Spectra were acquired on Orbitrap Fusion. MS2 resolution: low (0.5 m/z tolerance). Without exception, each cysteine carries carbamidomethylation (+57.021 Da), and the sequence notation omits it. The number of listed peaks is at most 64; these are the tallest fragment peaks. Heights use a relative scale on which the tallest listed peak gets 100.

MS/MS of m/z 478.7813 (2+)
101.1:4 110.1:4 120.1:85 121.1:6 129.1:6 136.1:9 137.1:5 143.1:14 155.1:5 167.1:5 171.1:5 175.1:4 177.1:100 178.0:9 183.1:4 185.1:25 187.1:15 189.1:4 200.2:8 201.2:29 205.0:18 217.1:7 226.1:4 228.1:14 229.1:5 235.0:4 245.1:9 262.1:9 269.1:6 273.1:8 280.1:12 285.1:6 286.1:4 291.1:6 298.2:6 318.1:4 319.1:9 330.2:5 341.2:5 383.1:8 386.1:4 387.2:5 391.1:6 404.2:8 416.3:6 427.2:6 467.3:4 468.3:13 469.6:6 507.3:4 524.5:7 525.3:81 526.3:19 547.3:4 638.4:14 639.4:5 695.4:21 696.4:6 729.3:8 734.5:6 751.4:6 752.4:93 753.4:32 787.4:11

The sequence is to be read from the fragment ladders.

Precursor record: m/z 478.7813 | charge 2+ | neutral mass 955.548 Da.

Beginning at water plus a proton (19.018), read the y ions from the C-terminus:
y 185.1: +166.1 = a gap, left open
y 298.2: +113.1 = L/I
y 468.3: +170.1 = tentatively A + V, or G + L/I, order unknown
y 525.3: +57.0 = G
y 638.4: +113.1 = L/I
y 695.4: +57.0 = G
y 752.4: +57.0 = G
Last y ion to whole peptide (MH+): 204.2 = tentatively F + G, or G + M(+15.99), order unknown

Here is the b series, read from the N-terminus and starting from a proton (1.007):
b2 205.0: +204.0 = tentatively F + G, or G + M(+15.99), order unknown
b3 262.1: +57.1 = G
b4 319.1: +57.0 = G

What the steps support is [204.0]GGLG[170.1]L[166.1]; they leave the rest open. Leu and Ile weigh the same, so both are written L.

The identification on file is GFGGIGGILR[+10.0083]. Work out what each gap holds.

204.0: GF, 204.090 by calculation
170.1: GI, 170.106 by calculation
166.1: R[+10.0083], 166.109 by calculation
The peptide's calculated mass is 955.548 Da.

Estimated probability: 0.99
Labelled peaks: {"imm. F": 120.1, "y1-H2O": 167.1, "a2": 177.1, "y1": 185.1, "b2-H2O": 187.1, "b2": 205.0, "b3-NH3": 245.1, "b3": 262.1, "y2-H2O": 280.1, "a4": 291.1, "y2": 298.2, "b4": 319.1, "a5": 404.2, "y4": 468.3, "y5": 525.3, "y5 isotope": 526.3, "y6": 638.4, "y6 isotope": 639.4, "y7": 695.4, "y7 isotope": 696.4, "y8-H2O": 734.5, "y8": 752.4, "y8 isotope": 753.4}